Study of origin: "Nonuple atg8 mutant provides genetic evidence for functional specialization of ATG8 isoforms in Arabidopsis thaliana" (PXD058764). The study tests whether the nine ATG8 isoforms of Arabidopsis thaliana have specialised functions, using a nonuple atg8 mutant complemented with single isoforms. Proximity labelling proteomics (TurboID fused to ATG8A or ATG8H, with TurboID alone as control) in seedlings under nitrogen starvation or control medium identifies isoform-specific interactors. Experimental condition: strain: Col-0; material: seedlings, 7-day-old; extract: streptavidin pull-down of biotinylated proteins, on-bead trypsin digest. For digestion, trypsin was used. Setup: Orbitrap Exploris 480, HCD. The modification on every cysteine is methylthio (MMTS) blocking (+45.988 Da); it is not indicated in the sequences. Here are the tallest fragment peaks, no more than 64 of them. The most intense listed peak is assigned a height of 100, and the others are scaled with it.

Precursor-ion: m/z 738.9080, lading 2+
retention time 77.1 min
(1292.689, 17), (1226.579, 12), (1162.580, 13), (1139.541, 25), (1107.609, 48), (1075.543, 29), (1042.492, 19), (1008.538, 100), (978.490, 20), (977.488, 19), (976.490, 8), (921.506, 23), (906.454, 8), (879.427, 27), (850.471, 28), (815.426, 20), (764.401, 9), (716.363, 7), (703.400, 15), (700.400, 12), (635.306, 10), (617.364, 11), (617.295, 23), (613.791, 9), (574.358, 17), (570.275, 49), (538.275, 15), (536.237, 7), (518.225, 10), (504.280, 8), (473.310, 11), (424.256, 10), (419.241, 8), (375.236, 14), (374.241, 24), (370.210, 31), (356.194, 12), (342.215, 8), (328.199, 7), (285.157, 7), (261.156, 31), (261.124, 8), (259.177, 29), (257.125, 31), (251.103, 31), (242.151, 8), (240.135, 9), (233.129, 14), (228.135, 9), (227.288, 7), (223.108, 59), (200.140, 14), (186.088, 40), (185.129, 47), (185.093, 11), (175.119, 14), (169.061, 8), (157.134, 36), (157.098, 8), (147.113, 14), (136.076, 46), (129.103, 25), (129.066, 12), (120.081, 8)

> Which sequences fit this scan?
LAGQVSAFETVINK
Confidence in the match: 99%

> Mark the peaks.
120.08: imm. F
129.10: y1-H2O
147.11: y1
157.13: a2
185.13: b2
242.15: b3
257.13: internal-AGQ
261.16: y2
285.16: internal-GQV
342.22: a4
356.19: internal-AGQV
370.21: b4
374.24: y3
473.31: y4
574.36: y5
703.40: y6
850.47: y7
921.51: y8
1008.54: y9
1107.61: y10
1292.69: y12

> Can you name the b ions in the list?
b2, b3 and b4.

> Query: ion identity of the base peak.
The ion observed at m/z 1008.538 is y9. It represents the last 9 residues (SAFETVINK), charge 1+.